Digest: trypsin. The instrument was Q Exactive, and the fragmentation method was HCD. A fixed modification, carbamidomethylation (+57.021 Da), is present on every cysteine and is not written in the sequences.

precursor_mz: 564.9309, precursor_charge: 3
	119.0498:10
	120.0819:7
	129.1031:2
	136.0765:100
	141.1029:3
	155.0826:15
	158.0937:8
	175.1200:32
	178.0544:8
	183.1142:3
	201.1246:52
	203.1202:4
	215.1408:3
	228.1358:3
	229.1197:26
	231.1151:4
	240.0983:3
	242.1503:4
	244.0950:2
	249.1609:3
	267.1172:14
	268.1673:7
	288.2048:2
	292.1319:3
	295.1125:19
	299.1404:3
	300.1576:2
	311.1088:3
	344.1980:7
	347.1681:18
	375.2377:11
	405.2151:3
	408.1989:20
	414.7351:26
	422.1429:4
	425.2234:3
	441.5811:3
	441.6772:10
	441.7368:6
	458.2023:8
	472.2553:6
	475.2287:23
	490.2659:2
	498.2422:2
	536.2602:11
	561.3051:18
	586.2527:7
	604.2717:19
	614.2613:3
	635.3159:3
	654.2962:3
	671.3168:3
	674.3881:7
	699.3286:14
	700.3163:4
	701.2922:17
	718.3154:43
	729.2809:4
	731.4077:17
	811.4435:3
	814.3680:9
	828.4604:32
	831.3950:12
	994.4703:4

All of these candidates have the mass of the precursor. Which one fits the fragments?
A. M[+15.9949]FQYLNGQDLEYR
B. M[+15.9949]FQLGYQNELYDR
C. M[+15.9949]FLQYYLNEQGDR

Answer C: M[+15.9949]FLQYYLNEQGDR.

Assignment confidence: confident
Peak identities: 136.08 -> imm Y | 718.32 -> y6 | 175.12 -> y1 | 475.23 -> y4 | 408.20 -> b3 | 604.27 -> y5 | 295.11 -> b2 | 347.17 -> y3 | 701.29 -> y6-NH3 | 267.12 -> a2 | 699.33 -> b5 | 831.40 -> y7 | 536.26 -> b4 | 814.37 -> y7-NH3 | 458.20 -> y4-NH3 | 158.09 -> y1-NH3 | 586.25 -> y5-H2O | 120.08 -> imm F | 344.20 -> b3-CH4SO | 472.26 -> b4-CH4SO | 700.32 -> y6-H2O | 231.12 -> b2-CH4SO | 242.15 -> internal LQ | 994.47 -> y8 | 292.13 -> internal QY | 228.14 -> internal LN | 405.22 -> internal LQY | 244.10 -> internal NE